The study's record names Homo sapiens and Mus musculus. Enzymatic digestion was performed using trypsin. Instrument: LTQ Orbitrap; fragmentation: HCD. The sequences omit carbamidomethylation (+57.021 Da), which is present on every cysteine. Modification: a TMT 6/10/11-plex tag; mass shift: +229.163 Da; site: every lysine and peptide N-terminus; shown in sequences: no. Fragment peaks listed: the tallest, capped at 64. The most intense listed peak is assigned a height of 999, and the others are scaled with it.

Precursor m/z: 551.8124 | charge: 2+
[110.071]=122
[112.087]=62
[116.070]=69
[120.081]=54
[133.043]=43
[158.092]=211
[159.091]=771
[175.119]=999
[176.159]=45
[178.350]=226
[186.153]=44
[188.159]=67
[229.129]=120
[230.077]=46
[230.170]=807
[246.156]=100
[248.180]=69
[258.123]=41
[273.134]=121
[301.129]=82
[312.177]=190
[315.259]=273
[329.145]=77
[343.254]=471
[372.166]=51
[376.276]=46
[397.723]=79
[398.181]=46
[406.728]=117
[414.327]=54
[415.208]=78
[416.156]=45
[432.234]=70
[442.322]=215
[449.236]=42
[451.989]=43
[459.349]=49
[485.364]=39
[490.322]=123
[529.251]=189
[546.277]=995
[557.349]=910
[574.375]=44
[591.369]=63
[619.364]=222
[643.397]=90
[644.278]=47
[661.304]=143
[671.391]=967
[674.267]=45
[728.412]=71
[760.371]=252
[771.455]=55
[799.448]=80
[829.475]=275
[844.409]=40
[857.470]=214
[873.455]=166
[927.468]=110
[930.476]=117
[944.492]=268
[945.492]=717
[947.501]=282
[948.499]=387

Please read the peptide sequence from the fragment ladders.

The neutral mass is 1101.610 Da for the 2+ precursor at m/z 551.8124.

Take water plus a proton (19.018) as the start and read the y series from the C-terminus:
y1 175.119: +156.101 = R
y2 246.156: +71.037 = A
y3 432.234: +186.078 = W
y4 546.277: +114.043 = N
y5 661.304: +115.027 = D
y6 760.371: +99.067 = V
From the final y ion to the full peptide (MH+): 342.25 = L/I with the terminal +229.16

b series from the N-terminal end, starting value H+ (1.007):
b1 343.254: +342.247 = L/I with the terminal +229.16
b2 442.322: +99.068 = V
b3 557.349: +115.027 = D
b4 671.391: +114.042 = N
b5 857.470: +186.079 = W
Difference between MH+ less water and the last b ion: 227.14 = tentatively A + R, or L/I + N, or Q + V, order unknown

The peptide comes out as LVDNWAR, calculated mass 1101.613 Da. The steps do not tell L from I, so the letters chosen there are not shown by the ladders.

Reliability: confident, 99%
Marked peaks: Imm-R-NH3 at 112.09 | y1-NH3 at 158.09 | Imm-W at 159.09 | y1 at 175.12 | y2-NH3 at 229.13 | internal-DN at 230.08 | cleaved tag at 230.17 | y2 at 246.16 | internal-WA at 258.12 | internal-NW-CO at 273.13 | internal-NW at 301.13 | a1 at 315.26 | internal-VDN at 329.15 | b1 at 343.25 | internal-NWA at 372.17 | a2 at 414.33 | y3-NH3 at 415.21 | internal-DNW at 416.16 | y3 at 432.23 | b2 at 442.32 | y4-NH3 at 529.25 | y4 at 546.28 | b3 at 557.35 | a4 at 643.40 | y5-NH3 at 644.28 | y5 at 661.30 | b4 at 671.39 | y6 at 760.37 | a5 at 829.48 | b5 at 857.47